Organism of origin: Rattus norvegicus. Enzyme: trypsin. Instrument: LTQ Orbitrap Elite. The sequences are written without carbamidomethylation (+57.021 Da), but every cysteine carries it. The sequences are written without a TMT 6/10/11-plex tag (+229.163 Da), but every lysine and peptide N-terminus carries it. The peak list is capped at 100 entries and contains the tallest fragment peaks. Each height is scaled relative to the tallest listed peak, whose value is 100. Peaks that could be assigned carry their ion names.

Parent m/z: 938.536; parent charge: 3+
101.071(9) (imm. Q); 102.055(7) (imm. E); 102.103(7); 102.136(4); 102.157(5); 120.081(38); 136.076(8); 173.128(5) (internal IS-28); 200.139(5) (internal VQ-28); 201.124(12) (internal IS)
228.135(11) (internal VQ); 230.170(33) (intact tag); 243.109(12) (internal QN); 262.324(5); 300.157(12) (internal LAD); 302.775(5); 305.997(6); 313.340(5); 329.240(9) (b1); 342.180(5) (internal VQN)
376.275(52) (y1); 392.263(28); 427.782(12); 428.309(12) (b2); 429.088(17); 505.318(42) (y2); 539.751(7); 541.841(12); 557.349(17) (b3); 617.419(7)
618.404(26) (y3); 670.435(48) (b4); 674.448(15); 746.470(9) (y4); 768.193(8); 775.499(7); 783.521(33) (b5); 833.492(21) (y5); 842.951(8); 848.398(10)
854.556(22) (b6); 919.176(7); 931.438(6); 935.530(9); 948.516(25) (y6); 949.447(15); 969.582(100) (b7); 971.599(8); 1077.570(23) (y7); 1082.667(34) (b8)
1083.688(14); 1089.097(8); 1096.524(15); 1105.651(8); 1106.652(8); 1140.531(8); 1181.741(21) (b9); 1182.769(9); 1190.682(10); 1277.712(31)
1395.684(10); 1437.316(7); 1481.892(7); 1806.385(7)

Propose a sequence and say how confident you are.
VVELLADIVQNISLEDSQIEK (firm, 99%)

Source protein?
Cytochrome b-c1 complex subunit 1, mitochondrial (Uqcrc1, Q68FY0), residues 143 to 163.

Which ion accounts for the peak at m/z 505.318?
The ion observed at m/z 505.318 is y2. It represents the last 2 residues (EK), charge 1+.